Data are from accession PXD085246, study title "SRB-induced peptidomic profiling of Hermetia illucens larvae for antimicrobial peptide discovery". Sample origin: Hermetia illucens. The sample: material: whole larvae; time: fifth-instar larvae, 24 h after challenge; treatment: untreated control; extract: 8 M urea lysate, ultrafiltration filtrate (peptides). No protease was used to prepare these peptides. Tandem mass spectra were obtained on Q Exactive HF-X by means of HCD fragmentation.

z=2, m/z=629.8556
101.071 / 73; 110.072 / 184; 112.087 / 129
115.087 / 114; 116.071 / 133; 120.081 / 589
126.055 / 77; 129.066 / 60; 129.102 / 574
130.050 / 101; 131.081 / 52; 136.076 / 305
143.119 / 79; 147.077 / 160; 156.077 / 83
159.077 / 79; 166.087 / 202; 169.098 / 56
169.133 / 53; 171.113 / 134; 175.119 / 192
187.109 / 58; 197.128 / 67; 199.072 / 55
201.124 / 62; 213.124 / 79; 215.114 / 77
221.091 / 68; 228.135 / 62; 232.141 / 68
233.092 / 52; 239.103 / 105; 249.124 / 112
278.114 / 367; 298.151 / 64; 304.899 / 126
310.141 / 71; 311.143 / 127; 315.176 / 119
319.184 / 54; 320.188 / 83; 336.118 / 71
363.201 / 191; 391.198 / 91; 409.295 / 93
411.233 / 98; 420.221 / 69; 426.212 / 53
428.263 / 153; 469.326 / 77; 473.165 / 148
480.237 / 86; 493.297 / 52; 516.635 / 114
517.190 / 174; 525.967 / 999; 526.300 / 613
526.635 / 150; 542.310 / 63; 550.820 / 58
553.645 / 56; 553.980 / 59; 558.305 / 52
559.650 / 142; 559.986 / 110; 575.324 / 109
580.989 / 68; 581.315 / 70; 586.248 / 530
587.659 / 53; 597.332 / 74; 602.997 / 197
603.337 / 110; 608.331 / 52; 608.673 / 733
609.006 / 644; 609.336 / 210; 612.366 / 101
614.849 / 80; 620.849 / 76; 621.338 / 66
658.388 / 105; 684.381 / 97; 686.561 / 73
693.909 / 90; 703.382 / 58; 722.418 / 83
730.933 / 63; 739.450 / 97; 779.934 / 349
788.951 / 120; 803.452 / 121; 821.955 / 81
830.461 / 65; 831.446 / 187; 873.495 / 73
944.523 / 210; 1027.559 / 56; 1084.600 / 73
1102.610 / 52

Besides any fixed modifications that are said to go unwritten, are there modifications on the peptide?
Negative.

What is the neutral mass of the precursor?
M = (m/z − 1.00728) × 2 = 1257.697 Da.

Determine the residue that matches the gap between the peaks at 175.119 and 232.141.
Gap: 57.022 | Match: glycine (G) | Residue mass: 57.021

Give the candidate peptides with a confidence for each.
SARAGLQFPVGR
Assignment confidence: 99%

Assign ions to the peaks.
175.12	y1
232.14	y2
428.26	y4
575.32	y5
703.38	y6
873.50	y8
944.52	y9
550.82	y10++
159.08	b2
315.18	b3
684.38	b7
831.45	b8
1027.56	b10
1084.60	b11
215.11	y2-NH3
411.23	y4-NH3
558.31	y5-NH3
542.31	y10-NH3++
298.15	b3-NH3
426.21	b5-NH3
131.08	a2
803.45	a8
620.85	p-H2O++
621.34	p-NH3++
101.07	Q immonium
112.09	R-NH3 immonium
120.08	F immonium

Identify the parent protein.
Histone H2A (HERILL_LOCUS12911, A0A7R8V2G8), residues 21 to 32.

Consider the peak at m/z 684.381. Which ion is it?
The ion b7 accounts for m/z 684.381: the first 7 residues (SARAGLQ), charge 1+.